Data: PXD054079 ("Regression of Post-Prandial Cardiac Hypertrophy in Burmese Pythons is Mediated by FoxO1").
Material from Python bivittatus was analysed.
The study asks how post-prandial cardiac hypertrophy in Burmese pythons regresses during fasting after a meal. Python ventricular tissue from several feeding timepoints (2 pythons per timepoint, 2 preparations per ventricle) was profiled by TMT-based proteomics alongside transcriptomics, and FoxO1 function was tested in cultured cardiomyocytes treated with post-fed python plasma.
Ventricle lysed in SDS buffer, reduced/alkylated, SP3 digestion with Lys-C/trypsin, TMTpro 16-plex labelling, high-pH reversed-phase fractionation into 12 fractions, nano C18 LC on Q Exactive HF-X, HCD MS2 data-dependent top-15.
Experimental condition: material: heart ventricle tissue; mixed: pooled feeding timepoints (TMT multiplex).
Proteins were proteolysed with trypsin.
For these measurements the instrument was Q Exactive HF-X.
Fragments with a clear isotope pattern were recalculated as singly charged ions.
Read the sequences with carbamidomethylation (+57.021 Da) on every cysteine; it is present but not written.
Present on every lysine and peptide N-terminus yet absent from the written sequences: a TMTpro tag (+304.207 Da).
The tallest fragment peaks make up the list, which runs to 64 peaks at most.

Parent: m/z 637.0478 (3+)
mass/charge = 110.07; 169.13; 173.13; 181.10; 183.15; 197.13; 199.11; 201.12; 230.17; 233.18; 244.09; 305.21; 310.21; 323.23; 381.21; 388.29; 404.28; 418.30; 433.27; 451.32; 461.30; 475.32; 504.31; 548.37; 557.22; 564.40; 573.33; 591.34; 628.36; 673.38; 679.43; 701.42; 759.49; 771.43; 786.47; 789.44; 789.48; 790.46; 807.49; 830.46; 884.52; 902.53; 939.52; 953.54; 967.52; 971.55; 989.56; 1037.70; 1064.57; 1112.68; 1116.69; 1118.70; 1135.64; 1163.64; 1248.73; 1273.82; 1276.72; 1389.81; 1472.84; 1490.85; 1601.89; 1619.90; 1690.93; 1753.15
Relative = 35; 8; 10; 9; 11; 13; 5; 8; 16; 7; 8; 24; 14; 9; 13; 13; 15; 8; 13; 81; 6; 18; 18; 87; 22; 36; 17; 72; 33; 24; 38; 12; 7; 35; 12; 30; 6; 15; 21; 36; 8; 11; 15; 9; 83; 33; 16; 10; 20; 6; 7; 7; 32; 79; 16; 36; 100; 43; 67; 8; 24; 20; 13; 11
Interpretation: QASPTLSLQDLK
Est. probability: 99%
PTMs: only the fixed ones; Chemical formula: C72[13C]14H147N17[15N]4O26; Calculated monoisotopic mass: 1908.1177 Da; Species: Python bivittatus; Stretches of unproven order: P4-T5
Annotation:
- 305.21: cleaved tag
- 433.27: b1
- 451.32: y1
- 504.31: b2
- 564.40: y2
- 573.33: b3-H2O
- 591.34: b3
- 679.43: y3
- 771.43: b5-H2O
- 789.44: b5
- 789.48: y4-H2O
- 790.46: y4-NH3
- 807.49: y4
- 884.52: b6-H2O
- 902.53: b6
- 971.55: b7-H2O
- 989.56: b7